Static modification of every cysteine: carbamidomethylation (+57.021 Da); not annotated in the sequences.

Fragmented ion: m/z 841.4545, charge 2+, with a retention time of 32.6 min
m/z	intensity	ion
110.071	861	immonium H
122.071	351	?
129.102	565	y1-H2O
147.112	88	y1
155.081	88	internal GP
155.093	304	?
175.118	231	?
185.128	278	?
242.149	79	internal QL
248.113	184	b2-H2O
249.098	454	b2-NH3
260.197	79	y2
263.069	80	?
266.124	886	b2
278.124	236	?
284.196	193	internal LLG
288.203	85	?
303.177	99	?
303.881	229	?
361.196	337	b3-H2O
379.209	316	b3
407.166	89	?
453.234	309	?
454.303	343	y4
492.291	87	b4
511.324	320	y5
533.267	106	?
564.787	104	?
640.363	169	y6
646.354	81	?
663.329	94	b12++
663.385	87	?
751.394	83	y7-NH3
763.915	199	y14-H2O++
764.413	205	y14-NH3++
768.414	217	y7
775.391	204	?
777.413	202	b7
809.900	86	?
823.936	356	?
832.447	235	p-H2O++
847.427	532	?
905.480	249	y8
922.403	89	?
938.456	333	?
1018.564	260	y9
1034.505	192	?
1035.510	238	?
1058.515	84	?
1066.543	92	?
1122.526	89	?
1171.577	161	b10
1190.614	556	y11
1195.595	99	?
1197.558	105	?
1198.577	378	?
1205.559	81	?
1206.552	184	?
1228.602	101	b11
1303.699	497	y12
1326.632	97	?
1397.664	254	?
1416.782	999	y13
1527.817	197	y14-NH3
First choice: HQLLGDLHQEGPPLK
Confidence: 0.99
Mods: none | Calculated monoisotopic mass: 1680.8948 Da | Mass error: -0.2 ppm | Share of listed intensity explained: 60% | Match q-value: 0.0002 | Source protein: Microtubule-associated protein tau (MAPT, P10636) | Protein's organism: Homo sapiens | Measured neutral mass: 1680.894 Da | Stretches of unproven order: H1-Q2, G5-D6

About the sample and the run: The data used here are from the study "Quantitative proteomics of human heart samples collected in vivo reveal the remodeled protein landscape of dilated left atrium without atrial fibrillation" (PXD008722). Source organism: Homo sapiens. Experimental condition: material: right atrium biopsy; clinical group: mitral valve regurgitation; fraction: 1. Proteolysis: trypsin. Note that the data were acquired on Q Exactive with HCD fragmentation.